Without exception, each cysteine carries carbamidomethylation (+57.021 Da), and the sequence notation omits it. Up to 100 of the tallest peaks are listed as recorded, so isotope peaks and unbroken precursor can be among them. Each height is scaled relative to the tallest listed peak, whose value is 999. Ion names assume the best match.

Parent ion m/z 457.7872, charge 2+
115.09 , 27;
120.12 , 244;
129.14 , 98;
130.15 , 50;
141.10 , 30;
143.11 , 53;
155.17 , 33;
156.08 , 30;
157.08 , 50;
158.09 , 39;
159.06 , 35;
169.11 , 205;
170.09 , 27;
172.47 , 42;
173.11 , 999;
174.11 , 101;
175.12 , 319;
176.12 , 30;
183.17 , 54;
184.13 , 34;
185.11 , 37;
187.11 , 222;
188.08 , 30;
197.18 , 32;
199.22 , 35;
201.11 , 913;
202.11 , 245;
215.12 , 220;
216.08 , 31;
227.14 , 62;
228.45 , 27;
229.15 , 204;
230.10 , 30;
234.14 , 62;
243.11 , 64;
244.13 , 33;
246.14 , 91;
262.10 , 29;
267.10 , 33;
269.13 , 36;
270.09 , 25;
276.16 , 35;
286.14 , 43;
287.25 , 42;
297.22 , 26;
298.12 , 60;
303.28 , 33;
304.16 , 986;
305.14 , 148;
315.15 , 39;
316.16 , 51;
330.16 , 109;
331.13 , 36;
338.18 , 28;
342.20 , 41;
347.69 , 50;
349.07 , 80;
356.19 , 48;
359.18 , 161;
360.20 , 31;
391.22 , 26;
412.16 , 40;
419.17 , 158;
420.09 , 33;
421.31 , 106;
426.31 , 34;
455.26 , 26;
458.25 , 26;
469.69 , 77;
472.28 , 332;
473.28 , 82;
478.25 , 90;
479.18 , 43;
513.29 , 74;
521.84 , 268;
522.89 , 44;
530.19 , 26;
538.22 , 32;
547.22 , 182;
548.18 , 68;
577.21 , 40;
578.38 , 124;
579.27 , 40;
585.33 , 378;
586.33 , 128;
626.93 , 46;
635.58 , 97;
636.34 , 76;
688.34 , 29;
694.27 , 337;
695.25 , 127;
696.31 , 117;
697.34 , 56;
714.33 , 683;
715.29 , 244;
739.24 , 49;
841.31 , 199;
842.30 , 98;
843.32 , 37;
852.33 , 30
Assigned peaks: y1 at 175.12 | y2 at 246.14 | y3 at 359.18 | y4 at 472.28 | y5 at 585.33 | y6 at 714.33 | b2 at 201.11 | b3 at 330.16 | y1-H2O at 157.08 | y2-NH3 at 229.15 | y3-NH3 at 342.20 | y4-NH3 at 455.26 | b2-H2O at 183.17 | a2 at 173.11 | y3 isotope at 360.20 | y4 isotope at 473.28 | y5 isotope at 586.33 | y6 isotope at 715.29
Shortlist:
1. SLEILLAR, probability 0.99
Calculated monoisotopic mass: 913.5597 Da
Intensity explained: 41%
Bond coverage: 6 of 7
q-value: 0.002
Source protein: Enhancer of mRNA-decapping protein 4 homolog (Ge-1, Q9VKK1)
Position in protein: 1177-1184
Neutral mass: 913.560 Da

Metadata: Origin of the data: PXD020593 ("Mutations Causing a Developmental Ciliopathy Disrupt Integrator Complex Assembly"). The study's record names Drosophila melanogaster and Homo sapiens. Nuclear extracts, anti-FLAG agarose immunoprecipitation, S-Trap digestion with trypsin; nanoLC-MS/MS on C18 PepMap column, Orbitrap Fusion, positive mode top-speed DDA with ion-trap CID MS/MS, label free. Experimental condition: strain: S2. Digest: trypsin. Instrument used: Orbitrap Fusion. MS2 resolution: low (0.5 m/z tolerance).